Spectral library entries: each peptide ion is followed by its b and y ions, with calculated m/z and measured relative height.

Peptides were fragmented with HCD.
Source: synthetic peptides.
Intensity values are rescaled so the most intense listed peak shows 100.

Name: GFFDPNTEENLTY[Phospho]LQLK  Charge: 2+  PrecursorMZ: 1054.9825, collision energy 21
147.11 : 1 y_1; 205.10 : 3 b_2; 260.20 : 4 y_2; 352.17 : 2 b_3; 388.26 : 6 y_3; 467.19 : 7 b_4; 501.34 : 12 y_4; 678.29 : 2 b_6; 744.37 : 7 y_5; 779.34 : 4 b_7
821.89 : 100 y_13++; 845.42 : 10 y_6; 879.40 : 33 y_14++; 908.38 : 6 b_8; 952.94 : 17 y_15++; 958.50 : 4 y_7; 1026.47 : 2 y_16++; 1072.54 : 6 y_8; 1151.46 : 2 b_10; 1201.59 : 9 y_9
1264.55 : 5 b_11; 1330.63 : 5 y_10; 1365.60 : 2 b_12; 1431.68 : 4 y_11; 1608.63 : 4 b_13; 1642.77 : 12 y_13; 1721.71 : 1 b_14

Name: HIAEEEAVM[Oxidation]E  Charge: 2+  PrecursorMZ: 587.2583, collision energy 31
148.06 : 34 y_1; 251.15 : 18 b_2; 295.10 : 100 y_2; 322.19 : 9 b_3; 390.68 : 10 b_7++; 394.16 : 9 y_3; 440.21 : 7 b_8++; 451.23 : 9 b_4; 580.27 : 5 b_5; 594.24 : 10 y_5
709.32 : 21 b_6; 780.35 : 83 b_7; 879.42 : 67 b_8; 1026.46 : 8 b_9

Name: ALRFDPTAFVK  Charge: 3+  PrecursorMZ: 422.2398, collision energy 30
147.11 : 41 y_1; 185.13 : 12 b_2; 246.18 : 30 y_2; 302.17 : 10 b_5++; 331.70 : 20 y_6++; 341.23 : 13 b_3; 350.69 : 3 b_6++; 393.25 : 24 y_3; 401.22 : 2 b_7++; 464.29 : 48 y_4
488.30 : 13 b_4; 540.80 : 36 y_9++; 565.33 : 24 y_5; 597.34 : 10 y_10++; 603.32 : 100 b_5; 662.39 : 23 y_6; 700.38 : 9 b_6; 801.43 : 3 b_7

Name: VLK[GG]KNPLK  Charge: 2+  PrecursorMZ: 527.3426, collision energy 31
147.11 : 76 y_1; 213.16 : 24 b_2; 260.20 : 23 y_2; 357.25 : 40 y_3; 421.27 : 86 y_6++; 455.30 : 38 b_3; 471.29 : 27 y_4; 477.81 : 93 y_7++; 599.39 : 56 y_5; 697.44 : 36 b_5
841.53 : 100 y_6; 907.57 : 28 b_7

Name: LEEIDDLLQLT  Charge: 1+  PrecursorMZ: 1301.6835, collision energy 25
243.13 : 2 b_2; 361.21 : 3 y_3; 372.18 : 12 b_3; 474.29 : 3 y_4; 485.26 : 11 b_4; 587.38 : 2 y_5; 600.29 : 9 b_5; 715.31 : 57 b_6; 828.40 : 100 b_7; 941.48 : 64 b_8
1069.54 : 89 b_9; 1182.63 : 65 b_10

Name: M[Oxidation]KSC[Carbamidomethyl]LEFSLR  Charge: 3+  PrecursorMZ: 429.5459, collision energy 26
175.12 : 10 y_1; 188.12 : 1 y_3++; 261.66 : 8 y_4++; 262.10 : 4 b_4++; 276.14 : 4 b_2; 288.20 : 8 y_2; 318.65 : 3 b_5++; 363.17 : 2 b_3; 375.24 : 43 y_3; 383.17 : 4 b_6++
522.30 : 100 y_4; 523.20 : 27 b_4; 570.30 : 3 y_9++; 636.28 : 15 b_5; 651.35 : 38 y_5; 764.43 : 2 y_6; 765.33 : 8 b_6

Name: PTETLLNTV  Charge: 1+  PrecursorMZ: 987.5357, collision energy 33
199.11 : 32 b_2; 219.13 : 4 y_2; 328.15 : 59 b_3; 333.18 : 3 y_3; 429.20 : 100 b_4; 542.28 : 62 b_5; 655.37 : 24 b_6; 769.41 : 9 b_7

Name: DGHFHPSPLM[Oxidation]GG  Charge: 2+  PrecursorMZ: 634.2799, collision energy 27
133.06 : 5 y_2; 280.10 : 50 y_3; 310.11 : 8 b_3; 389.67 : 11 b_7++; 393.18 : 4 y_4; 457.18 : 9 b_4; 490.23 : 52 y_5; 494.74 : 56 b_9++; 548.26 : 14 y_10++; 568.25 : 100 b_10++
576.77 : 17 y_11++; 577.27 : 8 y_6; 594.24 : 58 b_5; 596.76 : 25 b_11++; 674.32 : 39 y_7; 778.33 : 52 b_7; 811.38 : 5 y_8; 958.45 : 9 y_9; 988.46 : 60 b_9